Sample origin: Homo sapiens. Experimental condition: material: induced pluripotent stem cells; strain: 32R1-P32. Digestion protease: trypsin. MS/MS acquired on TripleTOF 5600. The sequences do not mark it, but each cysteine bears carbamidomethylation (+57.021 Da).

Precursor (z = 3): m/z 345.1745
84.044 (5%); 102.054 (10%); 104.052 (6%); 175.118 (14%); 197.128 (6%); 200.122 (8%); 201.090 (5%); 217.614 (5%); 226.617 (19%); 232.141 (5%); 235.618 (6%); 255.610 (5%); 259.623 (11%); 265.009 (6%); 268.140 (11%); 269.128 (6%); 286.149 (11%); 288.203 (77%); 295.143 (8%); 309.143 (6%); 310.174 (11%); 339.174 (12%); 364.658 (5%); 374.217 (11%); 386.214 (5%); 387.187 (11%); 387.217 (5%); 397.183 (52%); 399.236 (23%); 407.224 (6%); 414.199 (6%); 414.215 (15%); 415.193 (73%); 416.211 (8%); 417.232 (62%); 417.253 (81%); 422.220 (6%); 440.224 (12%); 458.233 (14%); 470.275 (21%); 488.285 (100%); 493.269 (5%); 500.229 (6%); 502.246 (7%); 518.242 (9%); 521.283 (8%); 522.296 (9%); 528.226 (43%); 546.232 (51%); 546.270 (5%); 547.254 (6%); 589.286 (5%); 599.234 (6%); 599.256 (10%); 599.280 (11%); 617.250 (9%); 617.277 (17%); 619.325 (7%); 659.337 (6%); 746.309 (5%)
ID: EREMAEIR - 99%
Monoisotopic mass: 1032.5022 Da
Error: -0.5 ppm
Share of listed intensity explained: 67%
Bond coverage: 6 of 7
Species: Homo sapiens
Fragment ions:
84.044 (5%) [imm. E-18]; 102.054 (10%) [a1]; 104.052 (6%) [imm. M]; 175.118 (14%) [y1]; 197.128 (6%) [n/a]; 200.122 (8%) [y3-18^2+]; 201.090 (5%) [n/a]; 217.614 (5%) [n/a]; 226.617 (19%) [n/a]; 232.141 (5%) [n/a]; 235.618 (6%) [n/a]; 255.610 (5%) [n/a]; 259.623 (11%) [n/a]; 265.009 (6%) [n/a]; 268.140 (11%) [b2-18]; 269.128 (6%) [b2-17]; 286.149 (11%) [b2]; 288.203 (77%) [y2]; 295.143 (8%) [n/a]; 309.143 (6%) [b5^2+]; 310.174 (11%) [n/a]; 339.174 (12%) [precursor-18^3+]; 364.658 (5%) [b6-18^2+]; 374.217 (11%) [n/a]; 386.214 (5%) [n/a]; 387.187 (11%) [n/a]; 387.217 (5%) [n/a]; 397.183 (52%) [b3-18]; 399.236 (23%) [y3-18]; 407.224 (6%) [n/a]; 414.199 (6%) [n/a]; 414.215 (15%) [n/a]; 415.193 (73%) [b3]; 416.211 (8%) [n/a]; 417.232 (62%) [n/a]; 417.253 (81%) [y3]; 422.220 (6%) [n/a]; 440.224 (12%) [n/a]; 458.233 (14%) [n/a]; 470.275 (21%) [y4-18]; 488.285 (100%) [y4]; 493.269 (5%) [n/a]; 500.229 (6%) [n/a]; 502.246 (7%) [n/a]; 518.242 (9%) [a4]; 521.283 (8%) [n/a]; 522.296 (9%) [n/a]; 528.226 (43%) [b4-18]; 546.232 (51%) [b4]; 546.270 (5%) [n/a]; 547.254 (6%) [n/a]; 589.286 (5%) [n/a]; 599.234 (6%) [n/a]; 599.256 (10%) [b5-18]; 599.280 (11%) [n/a]; 617.250 (9%) [n/a]; 617.277 (17%) [b5]; 619.325 (7%) [y5]; 659.337 (6%) [n/a]; 746.309 (5%) [b6]